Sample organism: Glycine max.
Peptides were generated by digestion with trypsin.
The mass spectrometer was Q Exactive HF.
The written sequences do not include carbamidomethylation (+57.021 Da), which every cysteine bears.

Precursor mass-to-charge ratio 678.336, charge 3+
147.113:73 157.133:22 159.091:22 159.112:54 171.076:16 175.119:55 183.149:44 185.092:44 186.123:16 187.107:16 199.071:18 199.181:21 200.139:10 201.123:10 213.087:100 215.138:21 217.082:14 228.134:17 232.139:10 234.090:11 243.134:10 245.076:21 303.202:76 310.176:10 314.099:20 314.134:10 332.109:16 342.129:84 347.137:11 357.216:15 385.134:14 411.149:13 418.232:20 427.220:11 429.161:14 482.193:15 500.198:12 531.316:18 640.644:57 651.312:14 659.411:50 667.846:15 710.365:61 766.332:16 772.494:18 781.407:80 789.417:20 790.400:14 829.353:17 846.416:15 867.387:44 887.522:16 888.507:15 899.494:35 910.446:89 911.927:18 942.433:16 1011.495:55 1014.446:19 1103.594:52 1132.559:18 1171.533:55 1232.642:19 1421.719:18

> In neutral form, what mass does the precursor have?
2031.986 Da, the result of (m/z minus 1.00728) times 3.

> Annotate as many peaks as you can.
342.129 is int PDE | 303.202 is y3 | 147.113 is y1 | 640.644 is y18^3 | 1103.594 is y10 | 659.411 is y6 | 183.149 is a2 | 418.232 is y4 | 314.099 is int DES-18 | 1232.642 is y11 | 772.494 is y7 | 911.927 is y17^2 | 531.316 is y5 | 332.109 is int DES | 887.522 is y8 | 357.216 is int DIK | 429.161 is int PDES | 500.198 is int PDESA

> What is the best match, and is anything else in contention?
IPDESASTESEDIKLDGVK (confident)